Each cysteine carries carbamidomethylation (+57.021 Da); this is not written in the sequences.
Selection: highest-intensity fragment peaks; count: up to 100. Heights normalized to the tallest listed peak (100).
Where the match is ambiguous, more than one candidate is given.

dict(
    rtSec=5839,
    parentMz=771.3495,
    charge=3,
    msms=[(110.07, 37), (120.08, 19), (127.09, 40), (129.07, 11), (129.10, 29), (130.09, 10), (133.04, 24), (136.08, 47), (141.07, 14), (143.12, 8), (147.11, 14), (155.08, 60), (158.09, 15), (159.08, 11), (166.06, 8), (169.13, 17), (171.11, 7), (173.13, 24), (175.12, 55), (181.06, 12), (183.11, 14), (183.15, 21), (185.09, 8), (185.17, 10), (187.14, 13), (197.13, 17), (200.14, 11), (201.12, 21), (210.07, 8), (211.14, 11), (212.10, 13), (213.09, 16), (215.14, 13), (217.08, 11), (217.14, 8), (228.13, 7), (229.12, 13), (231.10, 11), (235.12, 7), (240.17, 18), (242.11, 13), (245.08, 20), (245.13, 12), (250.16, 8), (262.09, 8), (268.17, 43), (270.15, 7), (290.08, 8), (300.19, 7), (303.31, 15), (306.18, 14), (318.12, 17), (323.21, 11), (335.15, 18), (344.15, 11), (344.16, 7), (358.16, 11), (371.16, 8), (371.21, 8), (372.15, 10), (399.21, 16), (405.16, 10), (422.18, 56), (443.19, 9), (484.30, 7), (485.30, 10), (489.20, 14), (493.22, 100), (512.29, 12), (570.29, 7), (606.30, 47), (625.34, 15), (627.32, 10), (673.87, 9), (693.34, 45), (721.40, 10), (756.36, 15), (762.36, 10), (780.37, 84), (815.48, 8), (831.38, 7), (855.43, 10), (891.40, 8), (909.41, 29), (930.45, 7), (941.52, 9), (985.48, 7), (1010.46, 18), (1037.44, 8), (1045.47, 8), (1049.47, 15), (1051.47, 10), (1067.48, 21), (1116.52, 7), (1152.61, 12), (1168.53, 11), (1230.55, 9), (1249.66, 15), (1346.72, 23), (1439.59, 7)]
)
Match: GPIMLDEVECTGTESSLASCR
Assignment confidence: 0.99
Modifications: only the fixed ones
Formula: C92H154N26O37S3
Bond coverage: 18 of 20
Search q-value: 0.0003
Measured neutral mass: 2311.027 Da
Residues the ladder does not order: G1-P2, E9-C10
Annotation: 127.09 [a2], 133.04 [imm(C(cam))], 141.07 [int(TG-H2O)], 155.08 [b2], 158.09 [y1-NH3], 159.08 [int(TG)], 173.13 [int(SL-CO)], 175.12 [y1], 183.11 [int(SL-H2O)], 183.15 [int(PI-CO)], 201.12 [int(SL)], 211.14 [int(PI)], 213.09 [int(TE-H2O)], 217.08 [int(ES)], 217.14 [int(IM-CO)], 229.12 [int(LD)], 231.10 [int(TE)], 240.17 [a3], 245.08 [int(DE)], 245.13 [int(IM)], 250.16 [b3-H2O], 262.09 [int(CT)], 268.17 [b3], 290.08 [int(EC)], 318.12 [y2-NH3], 335.15 [y2], 344.15 [int(DEV)], 358.16 [int(LDE)], 371.21 [a4], 399.21 [b4], 405.16 [y3-NH3], 422.18 [y3], 484.30 [a5], 489.20 [int(MLDE)], 493.22 [y4], 512.29 [b5], 570.29 [int(PIMLD)], 606.30 [y5], 627.32 [b6], 693.34 [y6], 756.36 [b7], 762.36 [y7-H2O], 780.37 [y7], 855.43 [b8], 891.40 [y8-H2O], 909.41 [y8], 1010.46 [y9], 1049.47 [y10-H2O], 1067.48 [y10], 1168.53 [y11], 1439.59 [y13-H2O]

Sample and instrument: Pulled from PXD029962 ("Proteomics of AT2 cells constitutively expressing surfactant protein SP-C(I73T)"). Taxonomy: Mus musculus. Proteomic comparison of isolated lung alveolar type 2 cells from postnatal day 21 mice. Mice carry the surfactant protein C I73T knock-in mutation, with or without AT2-specific Emc3 deletion, and are compared with controls. The aim is to see how Emc3 loss changes the proteome altered by the mutation. Sample conditions: strain: C57BL/6J; material: isolated lung alveolar type 2 cells; genotype: Sftpc I73T knock-in (I73T/CreERT). Digestion: trypsin. Tandem mass spectra were obtained on Q Exactive HF by means of HCD fragmentation.